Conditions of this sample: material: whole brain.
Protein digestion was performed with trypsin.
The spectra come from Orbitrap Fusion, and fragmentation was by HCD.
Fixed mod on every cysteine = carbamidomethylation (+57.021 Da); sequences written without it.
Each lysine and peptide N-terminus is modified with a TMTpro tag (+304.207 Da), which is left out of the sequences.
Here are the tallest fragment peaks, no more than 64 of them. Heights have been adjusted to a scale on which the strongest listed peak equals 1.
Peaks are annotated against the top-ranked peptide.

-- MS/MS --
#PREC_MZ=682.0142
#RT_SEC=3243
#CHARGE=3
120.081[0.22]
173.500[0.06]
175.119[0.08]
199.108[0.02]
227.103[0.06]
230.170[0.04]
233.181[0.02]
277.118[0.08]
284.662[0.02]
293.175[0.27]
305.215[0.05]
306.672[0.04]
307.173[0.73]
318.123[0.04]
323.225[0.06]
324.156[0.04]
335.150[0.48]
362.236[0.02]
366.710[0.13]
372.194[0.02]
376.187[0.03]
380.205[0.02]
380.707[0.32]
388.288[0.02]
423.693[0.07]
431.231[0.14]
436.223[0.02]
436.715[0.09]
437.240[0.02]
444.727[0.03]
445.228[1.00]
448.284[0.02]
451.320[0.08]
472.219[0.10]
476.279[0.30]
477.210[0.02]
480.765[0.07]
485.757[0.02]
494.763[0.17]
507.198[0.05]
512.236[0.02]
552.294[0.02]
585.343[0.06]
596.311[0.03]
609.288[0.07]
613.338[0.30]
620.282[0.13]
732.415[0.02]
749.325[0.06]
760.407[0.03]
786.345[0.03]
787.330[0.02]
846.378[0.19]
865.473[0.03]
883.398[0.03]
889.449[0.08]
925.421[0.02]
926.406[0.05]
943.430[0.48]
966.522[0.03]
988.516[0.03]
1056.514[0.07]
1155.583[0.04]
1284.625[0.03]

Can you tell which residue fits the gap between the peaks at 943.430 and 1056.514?
Peak-to-peak difference 113.084; matches leucine or isoleucine (L/I), residue mass 113.084.

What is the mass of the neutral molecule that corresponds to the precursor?
2043.021 Da, where the mass equals 3 times (m/z − 1.00728).

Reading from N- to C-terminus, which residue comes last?
R, arginine.

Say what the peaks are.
{"imm(F)": 120.081, "y1": 175.119, "int(PE-CO)": 199.108, "int(PE)": 227.103, "int(FE)": 277.118, "intact tag": 305.215, "b3^2+": 307.173, "y2-NH3": 318.123, "int(PPE)": 324.156, "y2": 335.150, "b1": 362.236, "b4-NH3^2+": 372.194, "int(FEV)": 376.187, "b4^2+": 380.707, "y7^2+": 423.693, "b5-H2O^2+": 436.223, "b5-NH3^2+": 436.715, "int(LPPE)": 437.240, "b5^2+": 445.228, "a2": 448.284, "y8^2+": 472.219, "b2": 476.279, "b6-H2O^2+": 485.757, "b6^2+": 494.763, "y4": 507.198, "int(PELGD)": 512.236, "a3": 585.343, "b3-NH3": 596.311, "int(PPELGD)": 609.288, "b3": 613.338, "y5": 620.282, "a4": 732.415, "y6": 749.325, "b4": 760.407, "y7": 846.378, "b5": 889.449, "y8-H2O": 925.421, "y8-NH3": 926.406, "y8": 943.430, "b6": 988.516, "y9": 1056.514, "y10": 1155.583, "y11": 1284.625}

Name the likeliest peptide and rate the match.
1. GNHFEVLPPELGDCR | very strong

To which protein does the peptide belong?
Volume-regulated anion channel subunit LRRC8C (Lrrc8c, Q498T9), residues 761 to 775.

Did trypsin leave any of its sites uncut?
Missed sites: 0.